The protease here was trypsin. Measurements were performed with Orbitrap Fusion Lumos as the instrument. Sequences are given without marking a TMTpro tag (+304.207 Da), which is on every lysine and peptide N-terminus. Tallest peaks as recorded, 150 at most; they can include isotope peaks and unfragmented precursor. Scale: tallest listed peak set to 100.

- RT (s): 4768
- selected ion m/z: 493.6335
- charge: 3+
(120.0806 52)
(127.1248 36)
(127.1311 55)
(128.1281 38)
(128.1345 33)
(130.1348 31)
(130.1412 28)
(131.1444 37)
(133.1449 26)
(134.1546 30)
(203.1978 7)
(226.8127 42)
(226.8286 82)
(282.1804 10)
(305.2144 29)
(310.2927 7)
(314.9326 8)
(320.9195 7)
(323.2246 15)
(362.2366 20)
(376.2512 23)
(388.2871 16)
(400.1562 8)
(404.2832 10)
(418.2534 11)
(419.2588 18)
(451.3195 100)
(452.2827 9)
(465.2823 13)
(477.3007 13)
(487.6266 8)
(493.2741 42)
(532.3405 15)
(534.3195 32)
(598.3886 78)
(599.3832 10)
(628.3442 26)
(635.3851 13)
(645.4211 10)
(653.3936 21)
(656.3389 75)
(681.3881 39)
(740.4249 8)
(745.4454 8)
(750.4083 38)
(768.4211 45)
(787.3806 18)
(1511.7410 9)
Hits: {"ATGFSIFK": "99%"}
Elemental formula: C58[13C]14H113N11[15N]4O17 | Explained intensity: 61% | Backbone bonds with an ion: 7 of 7
Annotation:
451.3195  y1
598.3886  y2
376.2512  b1
477.3007  b2
534.3195  b3
681.3881  b4
768.4211  b5
750.4083  b5-H2O
653.3936  a4
740.4249  a5
487.6266  precursor-H2O³⁺
120.0806  immonium F
305.2144  tag ion
127.1248  reporter ion
127.1311  reporter ion
128.1281  reporter ion
128.1345  reporter ion
130.1348  reporter ion
130.1412  reporter ion
131.1444  reporter ion
133.1449  reporter ion
134.1546  reporter ion